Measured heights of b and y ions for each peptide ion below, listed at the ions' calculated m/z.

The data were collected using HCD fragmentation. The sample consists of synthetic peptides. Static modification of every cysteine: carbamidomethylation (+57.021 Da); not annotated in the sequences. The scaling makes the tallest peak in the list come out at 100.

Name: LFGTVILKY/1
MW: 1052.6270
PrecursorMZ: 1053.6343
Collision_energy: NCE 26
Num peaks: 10
310.176 19 y2
419.229 11 b4
423.260 22 y3
518.297 53 b5
536.344 38 y4
631.381 100 b6
635.413 9 y5
744.465 68 b7
793.482 21 y7
872.560 42 b8

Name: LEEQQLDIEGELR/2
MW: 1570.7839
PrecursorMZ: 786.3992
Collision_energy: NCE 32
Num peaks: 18
175.119 13 y1
243.134 61 b2
288.203 26 y2
372.177 17 b3
417.246 3 y3
474.267 45 y4
500.235 11 b4
603.310 49 y5
628.294 10 b5
716.394 55 y6
741.378 3 b6
831.421 100 y7
856.405 3 b7
944.505 82 y8
1072.563 54 y9
1200.622 18 y10
1329.664 22 y11
1458.707 2 y12

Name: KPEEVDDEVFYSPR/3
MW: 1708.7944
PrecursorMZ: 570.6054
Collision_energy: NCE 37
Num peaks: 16
175.119 14 y1
226.155 6 b2
272.172 14 y2
335.171 2 y5++
355.198 4 b3
359.204 41 y3
484.240 6 b4
522.267 80 y4
583.309 11 b5
669.336 100 y5
698.336 11 b6
768.404 11 y6
813.362 26 b7
942.405 44 b8
1041.474 12 b9
1188.542 1 b10

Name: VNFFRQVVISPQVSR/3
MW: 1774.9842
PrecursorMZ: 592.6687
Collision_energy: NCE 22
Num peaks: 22
214.119 21 b2
293.669 55 y5++
337.185 34 y6++
393.727 11 y7++
396.711 8 b6++
446.245 45 b7++
489.278 3 y4
495.780 50 b8++
552.322 24 b9++
586.331 97 y5
595.838 26 b10++
673.363 79 y6
708.410 21 y12++
781.944 53 y13++
786.447 100 y7
792.415 13 b6
838.965 16 y14++
885.515 18 y8
891.484 42 b7
990.552 45 b8
1103.636 11 b9
1190.668 11 b10

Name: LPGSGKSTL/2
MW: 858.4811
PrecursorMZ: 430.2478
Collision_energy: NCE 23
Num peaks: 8
211.144 5 b2
364.701 5 b8++
373.706 100 y8++
505.298 2 y5
592.330 2 y6
649.352 19 y7
728.394 2 b8
746.404 14 y8